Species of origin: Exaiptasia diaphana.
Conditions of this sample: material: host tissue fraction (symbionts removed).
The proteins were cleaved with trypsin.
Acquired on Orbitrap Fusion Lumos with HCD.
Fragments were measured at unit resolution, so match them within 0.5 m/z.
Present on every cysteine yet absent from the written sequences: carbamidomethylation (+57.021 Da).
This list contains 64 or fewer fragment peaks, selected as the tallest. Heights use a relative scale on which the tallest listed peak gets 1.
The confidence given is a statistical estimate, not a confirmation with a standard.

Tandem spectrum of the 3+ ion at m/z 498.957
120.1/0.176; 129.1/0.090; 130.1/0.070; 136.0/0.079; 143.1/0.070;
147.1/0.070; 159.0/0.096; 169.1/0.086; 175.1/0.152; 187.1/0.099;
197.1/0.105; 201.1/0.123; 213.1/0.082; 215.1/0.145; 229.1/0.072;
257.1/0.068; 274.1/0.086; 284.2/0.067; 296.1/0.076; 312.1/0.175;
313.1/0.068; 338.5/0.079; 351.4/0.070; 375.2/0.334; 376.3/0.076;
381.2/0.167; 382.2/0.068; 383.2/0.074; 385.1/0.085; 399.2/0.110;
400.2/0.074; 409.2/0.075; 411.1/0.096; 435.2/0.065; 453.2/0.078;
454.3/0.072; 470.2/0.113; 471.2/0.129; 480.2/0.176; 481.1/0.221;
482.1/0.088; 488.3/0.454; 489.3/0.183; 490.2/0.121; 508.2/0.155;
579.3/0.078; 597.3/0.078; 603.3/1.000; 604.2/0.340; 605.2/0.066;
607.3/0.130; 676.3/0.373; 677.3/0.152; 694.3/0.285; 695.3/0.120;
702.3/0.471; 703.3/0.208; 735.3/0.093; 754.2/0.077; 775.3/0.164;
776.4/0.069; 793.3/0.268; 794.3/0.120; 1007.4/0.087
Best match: VPVPDVSVVDLTVR - very high, 98%
Molecular formula: C67H115N17O21; Monoisotopic mass: 1493.8453 Da; Explained intensity: 61%; Bonds covered: 11 of 13; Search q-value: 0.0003; Organism: Exaiptasia diaphana; Neutral mass: 1493.849 Da
Assignments: 603.3: y5 | 702.3: y6 | 488.3: y4 | 676.3: b7-H2O | 604.2: y5 isotope | 375.2: y3 | 694.3: b7 | 793.3: b8 | 703.3: y6 isotope | 489.3: y4 isotope | 480.2: a5 | 508.2: b5 | 677.3: b7-H2O isotope | 175.1: y1 | 607.3: b6 | 695.3: b7 isotope | 794.3: b8 isotope | 470.2: y4-H2O | 197.1: b2 | 1007.4: b10 | 169.1: a2 | 274.1: y2 | 579.3: a6 | 296.1: b3 | 376.3: y3 isotope | 257.1: y2-NH3